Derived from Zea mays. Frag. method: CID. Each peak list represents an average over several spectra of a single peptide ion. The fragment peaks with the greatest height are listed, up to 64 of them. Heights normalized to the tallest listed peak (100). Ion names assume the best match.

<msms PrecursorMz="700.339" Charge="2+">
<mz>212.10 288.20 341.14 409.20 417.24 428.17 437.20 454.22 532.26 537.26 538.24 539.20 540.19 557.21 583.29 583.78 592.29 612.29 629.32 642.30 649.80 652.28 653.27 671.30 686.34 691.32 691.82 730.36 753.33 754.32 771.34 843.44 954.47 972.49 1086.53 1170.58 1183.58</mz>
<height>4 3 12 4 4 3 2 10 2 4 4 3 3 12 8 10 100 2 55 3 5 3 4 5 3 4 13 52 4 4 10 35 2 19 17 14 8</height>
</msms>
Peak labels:
- internal PN, 212.10
- y(2), 288.20
- internal PNE, 341.14
- y(3), 417.24
- b(4), 428.17
- internal PNEL, 454.22
- y(4), 532.26
- b(5)-18, 539.20
- b(5)-17, 540.19
- b(5), 557.21
- y(10)-18^2, 583.29
- y(10)-17^2, 583.78
- y(10)^2, 592.29
- y(5)-17, 612.29
- y(5), 629.32
- y(11)^2, 649.80
- b(6)-18, 652.28
- b(6)-17, 653.27
- prec-18^2, 691.32
- y(6), 730.36
- b(7)-18, 753.33
- b(7)-17, 754.32
- b(7), 771.34
- y(7), 843.44
- y(8)-18, 954.47
- y(8), 972.49
- y(9), 1086.53
- y(10), 1183.58
What it could be:
  TDPNELTPDEIR	secure
Mods: none; Calculated monoisotopic mass: 1398.6627 Da; Explained intensity: 88%; Bonds covered: 10 of 11; Order not fixed by the main ion series: I11-R12